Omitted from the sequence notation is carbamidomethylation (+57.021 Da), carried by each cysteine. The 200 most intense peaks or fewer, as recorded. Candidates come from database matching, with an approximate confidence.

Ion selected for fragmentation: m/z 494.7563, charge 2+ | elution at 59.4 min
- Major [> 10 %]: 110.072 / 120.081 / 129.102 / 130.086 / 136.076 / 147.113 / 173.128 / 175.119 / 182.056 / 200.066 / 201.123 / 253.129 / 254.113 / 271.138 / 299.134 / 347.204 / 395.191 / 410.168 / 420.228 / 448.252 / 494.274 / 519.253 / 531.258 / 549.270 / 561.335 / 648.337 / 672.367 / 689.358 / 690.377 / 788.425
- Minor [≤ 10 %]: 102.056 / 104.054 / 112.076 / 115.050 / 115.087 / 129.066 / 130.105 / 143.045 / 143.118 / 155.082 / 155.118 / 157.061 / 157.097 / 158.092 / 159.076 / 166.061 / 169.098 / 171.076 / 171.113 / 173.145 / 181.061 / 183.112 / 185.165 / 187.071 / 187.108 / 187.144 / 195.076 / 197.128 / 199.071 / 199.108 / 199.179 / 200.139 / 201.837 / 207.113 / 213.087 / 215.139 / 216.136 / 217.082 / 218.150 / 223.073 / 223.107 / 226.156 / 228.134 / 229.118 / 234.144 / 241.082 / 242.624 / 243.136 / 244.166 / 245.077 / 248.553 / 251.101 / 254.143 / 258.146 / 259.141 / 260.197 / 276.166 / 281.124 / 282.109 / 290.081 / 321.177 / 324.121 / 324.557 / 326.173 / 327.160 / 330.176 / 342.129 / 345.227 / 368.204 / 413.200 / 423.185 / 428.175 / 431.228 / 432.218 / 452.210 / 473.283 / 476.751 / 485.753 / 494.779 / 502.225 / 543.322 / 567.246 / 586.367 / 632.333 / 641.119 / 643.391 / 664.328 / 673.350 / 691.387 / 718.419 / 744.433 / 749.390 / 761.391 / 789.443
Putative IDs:
1. [+27.9949]-NGVELTATR - 85%
Error: -0.5 ppm
Bonds covered: 8 of 8
Organism: Mus musculus
Residues whose order the peaks leave open: none
Peaks accounted for: 102.056 (imm(E)), 115.050 (a1), 143.045 (b1), 158.092 (y1-17), 175.119 (y1), 182.056 (b2-18), 200.066 (b2), 259.141 (y2-17), 271.138 (a3), 276.166 (y2), 281.124 (b3-18), 282.109 (b3-17), 299.134 (b3), 330.176 (y3-17), 347.204 (y3), 410.168 (b4-18), 428.175 (b4), 431.228 (y4-17), 448.252 (y4), 485.753 (parent-18^2), 543.322 (y5-18), 561.335 (y5), 672.367 (y6-18), 673.350 (y6-17), 690.377 (y6), 789.443 (y7)

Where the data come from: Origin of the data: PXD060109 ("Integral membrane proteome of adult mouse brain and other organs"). The sample was taken from Mus musculus. Sample conditions: genotype: wild type; material: forebrain; extract: integral membrane fraction (carbonate-extracted); time: adult. The proteins underwent trypsin digestion.